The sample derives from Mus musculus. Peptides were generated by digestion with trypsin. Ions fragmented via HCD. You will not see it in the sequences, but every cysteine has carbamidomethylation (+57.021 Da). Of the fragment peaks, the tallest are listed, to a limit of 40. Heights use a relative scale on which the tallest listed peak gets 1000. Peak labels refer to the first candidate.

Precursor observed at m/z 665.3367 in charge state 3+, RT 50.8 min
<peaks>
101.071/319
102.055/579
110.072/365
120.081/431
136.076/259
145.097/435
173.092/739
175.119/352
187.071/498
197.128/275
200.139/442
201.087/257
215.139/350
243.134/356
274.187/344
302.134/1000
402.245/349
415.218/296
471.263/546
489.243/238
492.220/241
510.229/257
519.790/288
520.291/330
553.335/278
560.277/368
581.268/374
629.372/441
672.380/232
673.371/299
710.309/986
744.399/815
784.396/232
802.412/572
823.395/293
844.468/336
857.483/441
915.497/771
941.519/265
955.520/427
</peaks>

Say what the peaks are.
* 101.071 = Q immonium
* 102.055 = E immonium
* 110.072 = H immonium
* 274.187 = y2
* 302.134 = internal-DSV
* 402.245 = y3
* 492.220 = b5-H2O
* 510.229 = b5
* 581.268 = b6
* 629.372 = y5
* 710.309 = b7
* 744.399 = y6
* 823.395 = b8
* 857.483 = y7

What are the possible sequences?
HADSVAELGEQIDNLQRV (99%)

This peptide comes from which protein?
Myosin-2 (Myh2, G3UW82), residues 1203 to 1220; the same sequence is also encoded elsewhere (other genes: 5).

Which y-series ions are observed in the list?
y2, y3, y5, y6 and y7.